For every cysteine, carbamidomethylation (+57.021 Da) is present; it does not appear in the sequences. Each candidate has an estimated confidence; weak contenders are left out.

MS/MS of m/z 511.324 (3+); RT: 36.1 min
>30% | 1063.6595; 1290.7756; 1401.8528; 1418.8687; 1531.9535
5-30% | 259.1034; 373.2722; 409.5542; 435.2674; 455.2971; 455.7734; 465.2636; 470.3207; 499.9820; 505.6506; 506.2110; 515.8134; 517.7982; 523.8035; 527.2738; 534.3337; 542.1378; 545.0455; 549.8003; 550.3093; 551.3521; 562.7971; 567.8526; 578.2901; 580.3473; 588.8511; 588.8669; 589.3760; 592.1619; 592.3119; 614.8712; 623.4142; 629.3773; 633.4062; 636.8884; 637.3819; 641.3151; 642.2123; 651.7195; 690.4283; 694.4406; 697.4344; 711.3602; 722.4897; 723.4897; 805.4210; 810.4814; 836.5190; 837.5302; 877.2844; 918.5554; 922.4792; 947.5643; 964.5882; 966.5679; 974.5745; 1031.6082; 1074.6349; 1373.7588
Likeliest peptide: IKNIVQNVHILLK (confidence 99%)
PTMs: none
Elemental formula: C71H126N20O17
Intensity explained: 59%
Bonds covered: 11 of 12
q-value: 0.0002
Source protein: Laminin subunit alpha-3 (Lama3, Q61789)
Protein positions: 1934-1946
Species: Mus musculus
Marked peaks:
| m/z | ion |
|---|---|
| 373.2722 | y3 +LLK |
| 623.4142 | y5 +HI |
| 722.4897 | y6 +V |
| 836.5190 | y7 +N |
| 964.5882 | y8 +Q |
| 1063.6595 | y9 +V |
| 588.8669 | y10++ +I |
| 1290.7756 | y11 +N |
| 1418.8687 | y12 +K |
| 810.4814 | b7 |
| 523.8035 | b9++ +VH |
| 580.3473 | b10++ +I |
| 636.8884 | b11++ +L |
| 947.5643 | y8-NH3 |
| 637.3819 | y11-NH3++ |
| 1401.8528 | y12-NH3 |
| 551.3521 | b5-NH3 |
| 505.6506 | precursor-NH3+++ |
| 1531.9535 | precursor |
| 455.2971 | int(KNIV) |

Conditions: The material is from Mus musculus. Conditions of this sample: strain: C57BL/6; material: lung; extract: extracellular matrix. Protease used: trypsin. Which instrument? Q Exactive HF.